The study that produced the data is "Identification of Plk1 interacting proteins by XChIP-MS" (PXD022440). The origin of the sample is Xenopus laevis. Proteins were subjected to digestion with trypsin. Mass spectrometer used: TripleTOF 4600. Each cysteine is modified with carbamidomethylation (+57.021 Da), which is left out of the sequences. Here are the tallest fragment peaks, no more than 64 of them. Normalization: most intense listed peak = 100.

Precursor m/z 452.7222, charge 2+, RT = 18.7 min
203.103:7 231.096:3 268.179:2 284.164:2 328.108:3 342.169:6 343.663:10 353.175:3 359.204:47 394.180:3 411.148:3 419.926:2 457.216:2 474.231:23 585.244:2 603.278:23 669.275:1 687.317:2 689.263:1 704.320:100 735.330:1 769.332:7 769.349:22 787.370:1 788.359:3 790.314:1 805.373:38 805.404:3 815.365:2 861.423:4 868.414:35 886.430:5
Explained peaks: 203.103 = internal TT, 231.096 = internal TE, 284.164 = b3-H2O, 343.663 = y6-H2O++, 359.204 = y3, 394.180 = y7-H2O++, 474.231 = y4, 603.278 = y5, 704.320 = y6, 787.370 = y7-H2O, 805.373 = y7
Proposed peptides:
- VTTEDPSR, probability 0.99
Modifications: none | Chemical formula: C36H61N11O16 | Calculated monoisotopic mass: 903.4298 Da | Precursor error: +0.1 ppm | Backbone bonds with an ion: 5 of 7 | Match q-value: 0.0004 | Measured neutral mass: 903.430 Da